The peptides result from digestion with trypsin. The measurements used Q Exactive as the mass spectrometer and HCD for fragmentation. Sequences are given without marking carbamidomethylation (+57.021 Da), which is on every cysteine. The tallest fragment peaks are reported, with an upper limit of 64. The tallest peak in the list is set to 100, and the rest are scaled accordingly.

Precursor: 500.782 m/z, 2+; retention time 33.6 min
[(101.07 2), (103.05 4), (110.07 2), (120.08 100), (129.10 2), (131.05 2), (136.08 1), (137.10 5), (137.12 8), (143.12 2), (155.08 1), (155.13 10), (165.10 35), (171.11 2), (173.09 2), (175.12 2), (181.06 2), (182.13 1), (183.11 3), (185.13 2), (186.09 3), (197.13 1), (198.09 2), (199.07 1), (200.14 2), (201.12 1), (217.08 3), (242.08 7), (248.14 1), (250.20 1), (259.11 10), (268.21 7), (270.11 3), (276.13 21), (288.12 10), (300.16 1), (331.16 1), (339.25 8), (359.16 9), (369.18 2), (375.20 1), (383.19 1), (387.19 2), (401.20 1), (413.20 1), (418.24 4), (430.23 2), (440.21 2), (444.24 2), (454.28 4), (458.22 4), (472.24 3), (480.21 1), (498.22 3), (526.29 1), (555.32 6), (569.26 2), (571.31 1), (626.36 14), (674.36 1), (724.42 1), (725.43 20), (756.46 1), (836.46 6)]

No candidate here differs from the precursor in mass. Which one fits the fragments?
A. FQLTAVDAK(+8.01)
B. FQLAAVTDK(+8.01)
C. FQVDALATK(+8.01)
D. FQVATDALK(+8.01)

Candidate D. Matching b and y ions: 3 for A, 3 for B, 6 for C and 9 for D.

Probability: 0.99
Assignments: imm. Q = 101.07, imm. F = 120.08, y1-18 = 137.12, int VA-28 = 143.12, int AT-18 = 155.08, y1 = 155.13, int VA = 171.11, int AT = 173.09, int AL = 185.13, int TD-18 = 199.07, int TD = 217.08, a2 = 248.14, y2-18 = 250.20, b2-17 = 259.11, y2 = 268.21, int ATD-18 = 270.11, b2 = 276.13, int ATD = 288.12, int DAL = 300.16, y3 = 339.25, int ATDA = 359.16, b3 = 375.20, int VATD = 387.19, int TDAL = 401.20, y8-18^2+ = 418.24, y4 = 454.28, y5 = 555.32, y6 = 626.36, y7 = 725.43, y8-17 = 836.46